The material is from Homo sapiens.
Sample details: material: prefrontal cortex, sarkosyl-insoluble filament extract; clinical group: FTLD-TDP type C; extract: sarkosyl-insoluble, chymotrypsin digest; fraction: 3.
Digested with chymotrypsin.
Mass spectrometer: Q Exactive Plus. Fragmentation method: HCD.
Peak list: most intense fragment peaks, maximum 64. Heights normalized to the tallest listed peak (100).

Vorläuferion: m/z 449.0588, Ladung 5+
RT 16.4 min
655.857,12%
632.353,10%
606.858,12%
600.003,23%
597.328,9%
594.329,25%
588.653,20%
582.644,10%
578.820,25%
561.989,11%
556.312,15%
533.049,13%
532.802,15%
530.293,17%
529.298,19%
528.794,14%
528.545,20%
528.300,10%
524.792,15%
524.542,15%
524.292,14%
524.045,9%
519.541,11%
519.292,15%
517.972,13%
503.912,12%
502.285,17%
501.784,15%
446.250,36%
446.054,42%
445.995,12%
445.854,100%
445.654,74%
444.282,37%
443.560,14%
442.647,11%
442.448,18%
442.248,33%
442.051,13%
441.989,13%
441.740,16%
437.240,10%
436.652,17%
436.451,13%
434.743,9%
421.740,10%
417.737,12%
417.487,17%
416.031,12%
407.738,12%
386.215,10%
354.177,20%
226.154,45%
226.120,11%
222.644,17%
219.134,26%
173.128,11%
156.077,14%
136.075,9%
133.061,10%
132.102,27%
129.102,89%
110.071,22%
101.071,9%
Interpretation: KEKIDRRSGKKLEDNPKSL
Match confidence: fairly high, 90%
Modifications: none
Formula: C95H169N31O31
Monoisotopic mass: 2240.2601 Da
Precursor mass error: -1.1 ppm
Intensity explained: 33%
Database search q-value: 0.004
Taxon: Homo sapiens
Fragment ions:
655.857,12% [n/a]
632.353,10% [b16+++]
606.858,12% [n/a]
600.003,23% [b15+++]
597.328,9% [b5-NH3]
594.329,25% [n/a]
588.653,20% [n/a]
582.644,10% [n/a]
578.820,25% [n/a]
561.989,11% [b14+++]
556.312,15% [n/a]
533.049,13% [n/a]
532.802,15% [n/a]
530.293,17% [n/a]
529.298,19% [n/a]
528.794,14% [n/a]
528.545,20% [n/a]
528.300,10% [n/a]
524.792,15% [n/a]
524.542,15% [n/a]
524.292,14% [n/a]
524.045,9% [n/a]
519.541,11% [n/a]
519.292,15% [n/a]
517.972,13% [n/a]
503.912,12% [n/a]
502.285,17% [n/a]
501.784,15% [n/a]
446.250,36% [p-NH3^5 M+3]
446.054,42% [p-NH3^5 M+2]
445.995,12% [n/a]
445.854,100% [p-NH3^5 M+1]
445.654,74% [p-NH3^5]
444.282,37% [y4]
443.560,14% [n/a]
442.647,11% [n/a]
442.448,18% [n/a]
442.248,33% [n/a]
442.051,13% [n/a]
441.989,13% [n/a]
441.740,16% [n/a]
437.240,10% [n/a]
436.652,17% [n/a]
436.451,13% [n/a]
434.743,9% [n/a]
421.740,10% [n/a]
417.737,12% [n/a]
417.487,17% [n/a]
416.031,12% [n/a]
407.738,12% [n/a]
386.215,10% [n/a]
354.177,20% [n/a]
226.154,45% [n/a]
226.120,11% [n/a]
222.644,17% [y4++]
219.134,26% [y2]
173.128,11% [n/a]
156.077,14% [n/a]
136.075,9% [n/a]
133.061,10% [n/a]
132.102,27% [y1]
129.102,89% [n/a]
110.071,22% [n/a]
101.071,9% [n/a]